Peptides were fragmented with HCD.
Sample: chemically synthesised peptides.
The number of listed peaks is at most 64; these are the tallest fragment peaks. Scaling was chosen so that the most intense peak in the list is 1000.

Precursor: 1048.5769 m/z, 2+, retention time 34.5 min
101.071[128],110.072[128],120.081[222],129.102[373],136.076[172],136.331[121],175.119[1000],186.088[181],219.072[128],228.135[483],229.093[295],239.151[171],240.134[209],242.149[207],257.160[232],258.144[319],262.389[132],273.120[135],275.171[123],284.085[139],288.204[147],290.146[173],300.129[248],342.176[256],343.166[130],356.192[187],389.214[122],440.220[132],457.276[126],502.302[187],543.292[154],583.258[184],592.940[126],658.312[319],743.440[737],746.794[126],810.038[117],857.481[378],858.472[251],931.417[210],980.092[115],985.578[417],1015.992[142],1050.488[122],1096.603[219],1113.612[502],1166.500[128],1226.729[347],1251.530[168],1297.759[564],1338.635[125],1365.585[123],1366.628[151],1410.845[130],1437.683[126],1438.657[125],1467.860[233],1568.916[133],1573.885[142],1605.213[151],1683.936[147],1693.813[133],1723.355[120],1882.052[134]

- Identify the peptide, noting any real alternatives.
  INNADTGIAIQKNGAIIVDR (almost certain)

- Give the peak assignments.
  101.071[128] immonium Q,110.072[128] ?,120.081[222] ?,129.102[373] ?,136.076[172] ?,136.331[121] ?,175.119[1000] y1,186.088[181] int NA,219.072[128] ?,228.135[483] b2,229.093[295] int NN,239.151[171] ?,240.134[209] ?,242.149[207] int IQ,257.160[232] int QK,258.144[319] ?,262.389[132] ?,273.120[135] y2-NH3,275.171[123] ?,284.085[139] ?,288.204[147] ?,290.146[173] y2,300.129[248] int NNA,342.176[256] b3,343.166[130] ?,356.192[187] int NGAI,389.214[122] y3,440.220[132] ?,457.276[126] ?,502.302[187] y4,543.292[154] ?,583.258[184] ?,592.940[126] ?,658.312[319] ?,743.440[737] y7,746.794[126] ?,810.038[117] ?,857.481[378] y8,858.472[251] ?,931.417[210] ?,980.092[115] ?,985.578[417] y9,1015.992[142] ?,1050.488[122] ?,1096.603[219] y10-NH3,1113.612[502] ?,1166.500[128] ?,1226.729[347] y11,1251.530[168] ?,1297.759[564] y12,1338.635[125] ?,1365.585[123] ?,1366.628[151] ?,1410.845[130] y13,1437.683[126] ?,1438.657[125] ?,1467.860[233] y14,1568.916[133] y15,1573.885[142] ?,1605.213[151] ?,1683.936[147] y16,1693.813[133] ?,1723.355[120] ?,1882.052[134] ?

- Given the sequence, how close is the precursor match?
  The theoretical m/z is 1048.5766, which gives an error of +0.3 ppm.